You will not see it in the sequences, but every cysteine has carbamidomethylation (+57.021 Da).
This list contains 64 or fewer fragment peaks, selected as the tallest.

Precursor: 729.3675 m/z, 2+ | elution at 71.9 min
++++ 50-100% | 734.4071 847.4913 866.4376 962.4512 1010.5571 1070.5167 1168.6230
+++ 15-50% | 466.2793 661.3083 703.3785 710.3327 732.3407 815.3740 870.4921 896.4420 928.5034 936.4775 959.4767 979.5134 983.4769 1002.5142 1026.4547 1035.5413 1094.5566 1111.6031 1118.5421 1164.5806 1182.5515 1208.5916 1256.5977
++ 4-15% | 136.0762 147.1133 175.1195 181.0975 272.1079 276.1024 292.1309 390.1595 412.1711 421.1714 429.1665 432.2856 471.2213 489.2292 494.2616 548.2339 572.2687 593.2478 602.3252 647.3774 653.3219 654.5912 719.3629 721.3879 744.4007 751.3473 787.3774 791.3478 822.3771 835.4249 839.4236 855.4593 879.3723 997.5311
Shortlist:
1. ASMGTYISSQSVVK (prob. 99%)
Formula: C62H104N16O22S; Error: -1.9 ppm; Intensity explained: 34%; Bonds covered: 8 of 13; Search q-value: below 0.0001; Protein: Proteasome subunit beta (BN1205_070920, B9PQJ5); Location: 116-129; Observed mass: 1456.720 Da
Fragment assignments: 734.4071 (y7), 847.4913 (y8), 1010.5571 (y9), 1168.6230 (y11), 1026.4547 (b10), 1111.6031 (y10), 647.3774 (y6), 136.0762 (imm. Y), 593.2478 (b6-H2O), 276.1024 (internal-SMG), 432.2856 (y4), 272.1079 (b3-H2O), 147.1133 (y1)
Looks chimeric with: YQEVTNNLEFAK [z=2] - 292.1309 (b2), 421.1714 (b3), 494.2616 (y4), 721.3879 (y6), 936.4775 (y8)

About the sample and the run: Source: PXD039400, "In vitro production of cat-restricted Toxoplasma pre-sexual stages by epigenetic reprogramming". The study's record names Homo sapiens and Toxoplasma gondii RH. Experimental condition: strain: RH AP2XII-1 mAID / AP2XI-2 mAID; material: infected human foreskin fibroblast cells; genotype: AP2XII-1 and AP2XI-2 conditional double knockdown (auxin-inducible degron); treatment: indole-3-acetic acid (AP2 depletion); time: 48 h; medium: DMEM with 10% fetal bovine serum. enzyme=trypsin. Run on Q Exactive HF.